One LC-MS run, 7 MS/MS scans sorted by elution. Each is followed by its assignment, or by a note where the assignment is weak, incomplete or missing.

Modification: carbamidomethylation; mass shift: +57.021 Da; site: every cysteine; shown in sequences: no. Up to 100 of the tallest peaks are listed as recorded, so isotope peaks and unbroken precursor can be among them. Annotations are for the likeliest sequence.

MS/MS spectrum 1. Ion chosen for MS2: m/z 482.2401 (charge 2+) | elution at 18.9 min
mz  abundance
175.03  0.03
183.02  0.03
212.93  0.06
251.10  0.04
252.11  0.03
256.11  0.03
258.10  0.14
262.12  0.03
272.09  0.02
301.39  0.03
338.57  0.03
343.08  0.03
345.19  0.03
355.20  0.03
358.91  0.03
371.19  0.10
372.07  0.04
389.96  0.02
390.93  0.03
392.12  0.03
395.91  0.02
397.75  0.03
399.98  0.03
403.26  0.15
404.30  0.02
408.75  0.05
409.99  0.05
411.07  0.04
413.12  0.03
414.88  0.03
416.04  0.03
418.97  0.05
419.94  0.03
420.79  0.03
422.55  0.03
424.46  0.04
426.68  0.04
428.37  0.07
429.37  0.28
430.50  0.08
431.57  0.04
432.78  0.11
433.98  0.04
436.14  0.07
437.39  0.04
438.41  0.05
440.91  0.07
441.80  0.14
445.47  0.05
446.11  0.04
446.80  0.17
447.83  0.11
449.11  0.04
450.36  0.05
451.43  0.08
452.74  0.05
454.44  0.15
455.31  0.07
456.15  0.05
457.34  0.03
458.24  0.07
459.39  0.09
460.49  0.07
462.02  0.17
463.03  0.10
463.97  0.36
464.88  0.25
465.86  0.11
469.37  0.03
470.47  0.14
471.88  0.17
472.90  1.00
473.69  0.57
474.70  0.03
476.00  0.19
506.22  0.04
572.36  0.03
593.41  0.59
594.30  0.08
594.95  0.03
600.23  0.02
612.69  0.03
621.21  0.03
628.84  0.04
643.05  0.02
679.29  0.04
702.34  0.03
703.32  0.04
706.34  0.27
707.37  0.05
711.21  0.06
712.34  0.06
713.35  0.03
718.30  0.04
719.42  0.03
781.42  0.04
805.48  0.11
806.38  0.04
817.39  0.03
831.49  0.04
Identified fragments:
ion	m/z
y1	175.03
b3	258.10
y2	262.12
b4	371.19
y7^2	403.26
b5	458.24
precursor-H2O^2	472.90
y4	506.22
y5	593.41
y5 isotope	594.30
b7	702.34
y6	706.34
y6 isotope	707.37
y7	805.48
y7 isotope	806.38
Rank 1: SAVISDESR
Certainty: fairly confident, 95%
Intensity explained: 32% | Bond coverage: 6 of 8 | Order not fixed by the main ion series: S1-A2, D6-E7

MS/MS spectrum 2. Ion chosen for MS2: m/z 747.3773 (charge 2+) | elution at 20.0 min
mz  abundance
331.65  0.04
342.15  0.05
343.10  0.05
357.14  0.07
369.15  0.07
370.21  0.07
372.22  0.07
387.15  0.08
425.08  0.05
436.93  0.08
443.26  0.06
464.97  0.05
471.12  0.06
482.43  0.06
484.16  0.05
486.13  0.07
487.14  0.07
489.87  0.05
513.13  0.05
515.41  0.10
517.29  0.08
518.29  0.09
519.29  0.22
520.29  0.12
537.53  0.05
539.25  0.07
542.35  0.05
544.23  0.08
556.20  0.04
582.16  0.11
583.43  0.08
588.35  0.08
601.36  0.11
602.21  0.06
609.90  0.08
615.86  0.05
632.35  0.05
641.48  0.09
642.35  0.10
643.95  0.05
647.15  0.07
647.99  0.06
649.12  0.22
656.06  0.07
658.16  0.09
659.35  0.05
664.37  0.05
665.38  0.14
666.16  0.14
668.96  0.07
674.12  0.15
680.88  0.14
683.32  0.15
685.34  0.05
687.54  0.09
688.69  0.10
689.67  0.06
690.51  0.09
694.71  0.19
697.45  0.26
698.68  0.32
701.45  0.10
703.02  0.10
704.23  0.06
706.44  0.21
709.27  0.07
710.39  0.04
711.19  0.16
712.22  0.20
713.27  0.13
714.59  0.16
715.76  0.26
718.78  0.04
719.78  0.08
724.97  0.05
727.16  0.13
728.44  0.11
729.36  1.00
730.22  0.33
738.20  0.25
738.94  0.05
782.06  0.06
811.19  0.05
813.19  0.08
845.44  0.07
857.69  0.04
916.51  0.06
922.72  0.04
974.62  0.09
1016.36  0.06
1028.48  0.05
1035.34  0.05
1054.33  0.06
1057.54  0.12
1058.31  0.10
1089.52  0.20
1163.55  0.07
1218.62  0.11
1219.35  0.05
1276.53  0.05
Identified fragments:
ion	m/z
b3-H2O	387.15
y5	588.35
y10^2	609.90
b5-NH3	632.35
b5	649.12
y11^2	674.12
precursor-H2O^2	738.20
y7	845.44
y8	974.62
b8	1035.34
y9	1089.52
b9	1163.55
y10	1218.62
b10	1276.53
Rank 1: FKEDEEKEQLAK
Certainty: fairly confident, 95%
Intensity explained: 15% | Bond coverage: 9 of 11 | Order not fixed by the main ion series: E6-K7, A11-K12

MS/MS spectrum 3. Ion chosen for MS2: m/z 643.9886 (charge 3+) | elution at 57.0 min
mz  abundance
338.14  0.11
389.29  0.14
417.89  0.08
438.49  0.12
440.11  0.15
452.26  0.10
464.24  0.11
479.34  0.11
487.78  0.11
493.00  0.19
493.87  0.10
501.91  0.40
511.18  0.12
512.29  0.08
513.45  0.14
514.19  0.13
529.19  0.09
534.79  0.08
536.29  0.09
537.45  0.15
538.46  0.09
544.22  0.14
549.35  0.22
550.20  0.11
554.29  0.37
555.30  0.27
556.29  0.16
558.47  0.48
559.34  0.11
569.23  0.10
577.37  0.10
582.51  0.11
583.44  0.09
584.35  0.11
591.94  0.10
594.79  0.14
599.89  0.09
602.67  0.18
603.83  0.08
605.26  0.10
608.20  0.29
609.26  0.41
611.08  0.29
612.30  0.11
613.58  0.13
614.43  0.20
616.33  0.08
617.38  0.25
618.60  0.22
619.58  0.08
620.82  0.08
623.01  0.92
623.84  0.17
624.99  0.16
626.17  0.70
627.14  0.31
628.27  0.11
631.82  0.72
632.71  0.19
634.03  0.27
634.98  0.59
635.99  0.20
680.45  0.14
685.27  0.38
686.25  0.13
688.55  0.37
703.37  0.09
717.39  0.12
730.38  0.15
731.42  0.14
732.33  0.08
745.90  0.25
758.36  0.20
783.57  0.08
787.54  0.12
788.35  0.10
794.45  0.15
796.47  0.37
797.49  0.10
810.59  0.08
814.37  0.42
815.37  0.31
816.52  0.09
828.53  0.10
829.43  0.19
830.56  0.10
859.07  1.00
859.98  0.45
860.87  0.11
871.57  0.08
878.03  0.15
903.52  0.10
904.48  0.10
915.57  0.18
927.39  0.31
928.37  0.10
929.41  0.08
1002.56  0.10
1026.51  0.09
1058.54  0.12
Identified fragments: nothing assigned
Rank 1: no peptide assigned

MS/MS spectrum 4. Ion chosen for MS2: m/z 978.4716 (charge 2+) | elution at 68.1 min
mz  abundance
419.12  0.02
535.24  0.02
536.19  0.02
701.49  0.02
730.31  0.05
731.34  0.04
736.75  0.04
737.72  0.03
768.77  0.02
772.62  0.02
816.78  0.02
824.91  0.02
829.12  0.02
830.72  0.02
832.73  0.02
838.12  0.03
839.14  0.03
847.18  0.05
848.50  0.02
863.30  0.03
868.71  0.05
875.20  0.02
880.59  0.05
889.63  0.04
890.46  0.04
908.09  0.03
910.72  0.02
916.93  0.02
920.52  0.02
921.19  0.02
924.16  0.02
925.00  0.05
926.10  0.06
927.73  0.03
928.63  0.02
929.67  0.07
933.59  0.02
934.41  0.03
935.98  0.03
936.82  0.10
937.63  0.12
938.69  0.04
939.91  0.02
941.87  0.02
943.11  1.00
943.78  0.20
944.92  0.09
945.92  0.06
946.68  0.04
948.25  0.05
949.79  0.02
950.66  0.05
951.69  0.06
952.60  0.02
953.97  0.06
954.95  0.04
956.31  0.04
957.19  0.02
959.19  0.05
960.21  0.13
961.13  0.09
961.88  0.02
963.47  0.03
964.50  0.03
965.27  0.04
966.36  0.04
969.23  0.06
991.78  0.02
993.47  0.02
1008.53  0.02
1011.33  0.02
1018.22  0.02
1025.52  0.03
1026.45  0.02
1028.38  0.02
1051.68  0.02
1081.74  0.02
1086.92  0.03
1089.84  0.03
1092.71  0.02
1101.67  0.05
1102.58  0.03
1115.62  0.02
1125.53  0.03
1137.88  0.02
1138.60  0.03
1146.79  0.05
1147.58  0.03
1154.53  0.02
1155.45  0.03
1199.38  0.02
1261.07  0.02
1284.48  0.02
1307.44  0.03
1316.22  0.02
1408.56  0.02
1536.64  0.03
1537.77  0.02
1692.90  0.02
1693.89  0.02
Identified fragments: nothing assigned
Rank 1: no peptide assigned

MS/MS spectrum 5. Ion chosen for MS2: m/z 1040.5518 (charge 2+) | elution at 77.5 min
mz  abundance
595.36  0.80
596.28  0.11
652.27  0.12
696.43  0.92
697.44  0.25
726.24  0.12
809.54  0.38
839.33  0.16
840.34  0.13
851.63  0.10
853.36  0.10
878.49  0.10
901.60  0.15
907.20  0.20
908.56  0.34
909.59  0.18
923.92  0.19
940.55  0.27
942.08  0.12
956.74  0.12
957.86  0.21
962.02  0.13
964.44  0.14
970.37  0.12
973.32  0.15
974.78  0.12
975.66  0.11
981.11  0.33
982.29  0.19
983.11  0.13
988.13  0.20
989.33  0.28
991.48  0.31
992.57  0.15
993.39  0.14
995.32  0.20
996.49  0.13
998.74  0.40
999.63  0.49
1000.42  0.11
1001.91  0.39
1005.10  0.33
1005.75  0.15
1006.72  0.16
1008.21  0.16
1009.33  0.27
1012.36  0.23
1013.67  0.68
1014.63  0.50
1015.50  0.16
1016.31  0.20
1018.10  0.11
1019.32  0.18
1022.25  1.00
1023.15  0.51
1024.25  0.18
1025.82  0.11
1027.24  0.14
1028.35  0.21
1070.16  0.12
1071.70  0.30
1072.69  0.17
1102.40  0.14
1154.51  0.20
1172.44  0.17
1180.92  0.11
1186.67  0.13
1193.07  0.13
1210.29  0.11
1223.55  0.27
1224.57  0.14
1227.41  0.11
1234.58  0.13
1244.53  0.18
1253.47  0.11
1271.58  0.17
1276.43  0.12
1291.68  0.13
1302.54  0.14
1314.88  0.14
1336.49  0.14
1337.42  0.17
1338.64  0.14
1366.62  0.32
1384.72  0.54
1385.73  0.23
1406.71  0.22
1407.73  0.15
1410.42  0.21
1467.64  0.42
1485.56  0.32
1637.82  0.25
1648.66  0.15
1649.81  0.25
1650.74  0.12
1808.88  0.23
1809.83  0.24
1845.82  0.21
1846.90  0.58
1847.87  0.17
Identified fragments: nothing assigned
Rank 1: not identified

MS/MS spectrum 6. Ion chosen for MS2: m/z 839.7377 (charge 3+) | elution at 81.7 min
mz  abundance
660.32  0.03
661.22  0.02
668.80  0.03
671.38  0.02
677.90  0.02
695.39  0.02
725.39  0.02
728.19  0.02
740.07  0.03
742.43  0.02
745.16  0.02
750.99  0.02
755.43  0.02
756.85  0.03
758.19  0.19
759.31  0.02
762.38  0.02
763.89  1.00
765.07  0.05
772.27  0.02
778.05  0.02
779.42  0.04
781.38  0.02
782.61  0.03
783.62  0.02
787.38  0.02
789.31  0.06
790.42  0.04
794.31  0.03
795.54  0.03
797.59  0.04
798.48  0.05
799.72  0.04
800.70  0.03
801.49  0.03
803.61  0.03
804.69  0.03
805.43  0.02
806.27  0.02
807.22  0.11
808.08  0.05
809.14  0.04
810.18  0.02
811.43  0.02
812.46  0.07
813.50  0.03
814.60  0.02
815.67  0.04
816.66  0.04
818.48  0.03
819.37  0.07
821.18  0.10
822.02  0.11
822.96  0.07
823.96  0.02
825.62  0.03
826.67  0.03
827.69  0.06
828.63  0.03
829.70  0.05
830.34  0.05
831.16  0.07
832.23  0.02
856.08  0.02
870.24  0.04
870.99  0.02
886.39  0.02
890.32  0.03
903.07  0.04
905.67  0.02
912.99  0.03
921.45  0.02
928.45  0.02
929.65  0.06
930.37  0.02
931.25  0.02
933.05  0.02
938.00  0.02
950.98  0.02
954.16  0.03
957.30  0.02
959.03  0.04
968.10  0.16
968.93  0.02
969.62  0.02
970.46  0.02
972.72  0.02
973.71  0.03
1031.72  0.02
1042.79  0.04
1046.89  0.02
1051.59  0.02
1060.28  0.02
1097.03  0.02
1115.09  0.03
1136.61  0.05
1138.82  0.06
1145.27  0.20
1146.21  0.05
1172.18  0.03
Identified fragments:
ion	m/z
y18-NH3^3 or y18-H2O^3	758.19
y18^3	763.89
y6	807.22
y6 isotope	808.08
y18^2	1145.27
Rank 1: DIPVCQPFHLELNFFNQENR
Certainty: tentative, 50%
Next best: other (tentative, 50%)

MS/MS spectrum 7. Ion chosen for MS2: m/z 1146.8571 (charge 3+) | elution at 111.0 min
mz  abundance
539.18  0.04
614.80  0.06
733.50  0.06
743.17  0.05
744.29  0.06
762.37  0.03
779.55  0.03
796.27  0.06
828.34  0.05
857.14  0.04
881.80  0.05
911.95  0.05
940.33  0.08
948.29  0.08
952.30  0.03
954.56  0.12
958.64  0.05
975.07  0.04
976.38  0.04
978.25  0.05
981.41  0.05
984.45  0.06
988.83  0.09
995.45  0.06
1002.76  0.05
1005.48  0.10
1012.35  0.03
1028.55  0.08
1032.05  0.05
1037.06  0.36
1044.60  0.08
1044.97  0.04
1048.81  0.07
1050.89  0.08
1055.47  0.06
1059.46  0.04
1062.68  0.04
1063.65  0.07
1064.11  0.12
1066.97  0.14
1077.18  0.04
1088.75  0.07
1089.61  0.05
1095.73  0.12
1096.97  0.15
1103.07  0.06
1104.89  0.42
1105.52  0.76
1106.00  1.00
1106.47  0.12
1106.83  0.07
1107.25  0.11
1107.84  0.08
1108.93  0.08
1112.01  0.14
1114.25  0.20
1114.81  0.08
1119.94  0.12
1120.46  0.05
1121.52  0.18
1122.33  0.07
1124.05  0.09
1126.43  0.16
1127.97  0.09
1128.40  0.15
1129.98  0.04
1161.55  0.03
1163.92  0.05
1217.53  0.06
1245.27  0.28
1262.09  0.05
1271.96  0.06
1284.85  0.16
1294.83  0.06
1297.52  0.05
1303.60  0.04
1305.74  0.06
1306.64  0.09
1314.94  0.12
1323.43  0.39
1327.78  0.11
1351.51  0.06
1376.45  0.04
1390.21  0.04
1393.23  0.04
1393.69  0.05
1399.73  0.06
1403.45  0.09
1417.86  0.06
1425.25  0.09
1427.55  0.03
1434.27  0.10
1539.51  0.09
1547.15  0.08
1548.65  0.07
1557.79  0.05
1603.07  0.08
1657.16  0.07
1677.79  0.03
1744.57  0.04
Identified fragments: nothing assigned
Rank 1: no reliable match

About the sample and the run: Only two runs are present: one labelled as a control and one labelled 'PDSSalt', probably a salt treatment or a different sample type. The digesting enzyme was trypsin. How were the ions fragmented? By CID. Expect fragment mass errors of up to 0.5 m/z.